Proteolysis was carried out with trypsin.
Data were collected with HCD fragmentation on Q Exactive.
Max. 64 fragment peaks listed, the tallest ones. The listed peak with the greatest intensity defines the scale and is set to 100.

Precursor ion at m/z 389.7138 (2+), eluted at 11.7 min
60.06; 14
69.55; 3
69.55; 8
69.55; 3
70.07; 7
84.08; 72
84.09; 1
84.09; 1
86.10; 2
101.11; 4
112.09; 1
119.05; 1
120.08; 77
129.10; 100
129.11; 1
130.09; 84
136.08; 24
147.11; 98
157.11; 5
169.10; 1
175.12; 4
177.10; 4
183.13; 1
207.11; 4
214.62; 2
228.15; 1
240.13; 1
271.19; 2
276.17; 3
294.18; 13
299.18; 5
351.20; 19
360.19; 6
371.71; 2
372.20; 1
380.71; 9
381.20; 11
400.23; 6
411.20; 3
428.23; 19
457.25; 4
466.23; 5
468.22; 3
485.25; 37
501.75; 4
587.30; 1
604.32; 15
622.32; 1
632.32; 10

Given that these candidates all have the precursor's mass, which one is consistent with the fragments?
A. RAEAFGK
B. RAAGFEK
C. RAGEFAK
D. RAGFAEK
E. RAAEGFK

E = RAAEGFK. Count of matched b and y ions: 7 for A, 5 for B, 4 for C, 4 for D and 10 for E.

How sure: very high
Peaks accounted for:
ion	m/z
imm(K-NH3)	84.08
imm(K)	101.11
imm(R-NH3)	112.09
imm(F)	120.08
y1-H2O	129.10
y1-NH3	130.09
y1	147.11
b4++	214.62
b2	228.15
a3	271.19
y2-H2O	276.17
y2	294.18
b3	299.18
y3	351.20
p-H2O++	380.71
p-NH3++	381.20
a4	400.23
b4-NH3	411.20
b4	428.23
a5	457.25
b5-NH3	468.22
b5	485.25
a6	604.32
y6	622.32
b6	632.32